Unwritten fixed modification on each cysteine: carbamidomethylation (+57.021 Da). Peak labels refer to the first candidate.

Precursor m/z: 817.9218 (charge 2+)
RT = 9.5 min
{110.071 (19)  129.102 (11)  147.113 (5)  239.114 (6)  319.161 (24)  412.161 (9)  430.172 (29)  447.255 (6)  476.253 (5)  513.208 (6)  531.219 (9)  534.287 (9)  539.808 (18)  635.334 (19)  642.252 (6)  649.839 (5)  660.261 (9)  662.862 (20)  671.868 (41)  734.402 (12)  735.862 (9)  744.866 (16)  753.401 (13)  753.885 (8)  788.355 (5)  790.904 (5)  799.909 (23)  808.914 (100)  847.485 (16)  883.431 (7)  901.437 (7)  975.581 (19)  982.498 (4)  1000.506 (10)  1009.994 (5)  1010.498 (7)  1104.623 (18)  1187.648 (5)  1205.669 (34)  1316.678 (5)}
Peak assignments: 110.071 immonium H, 129.102 y1-H2O, 147.113 y1, 239.114 int HT, 319.161 y3, 412.161 b3-H2O, 430.172 b3, 447.255 y4, 513.208 b4-H2O, 531.219 b4, 534.287 y5, 635.334 y6, 642.252 b5-H2O, 649.839 b11-H2O++, 660.261 b5, 662.862 y12-H2O++, 671.868 y12++, 734.402 y7, 735.862 b13-H2O++, 744.866 b13++, 753.401 y13++, 788.355 b6, 808.914 precursor-H2O++, 847.485 y8, 883.431 b7-H2O, 901.437 b7, 975.581 y9, 982.498 b8-H2O, 1000.506 b8, 1104.623 y10, 1205.669 y11, 1316.678 b11
Putative peptide: EYHTEKLVTSKGDK
Match confidence: 99%
Mods: none
Elemental formula: C71H115N19O25
Mass error: -1.3 ppm
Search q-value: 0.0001
Source protein: Fibrinogen alpha chain (FGA, P02671)
Protein positions: 427-440
Species: Homo sapiens
Observed mass: 1633.829 Da

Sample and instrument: The specimen is from Homo sapiens. Sample conditions: material: right atrium biopsy; clinical group: mitral valve regurgitation; fraction: 9. Protein cleavage by trypsin. Mass spectrometer Q Exactive, fragmentation HCD.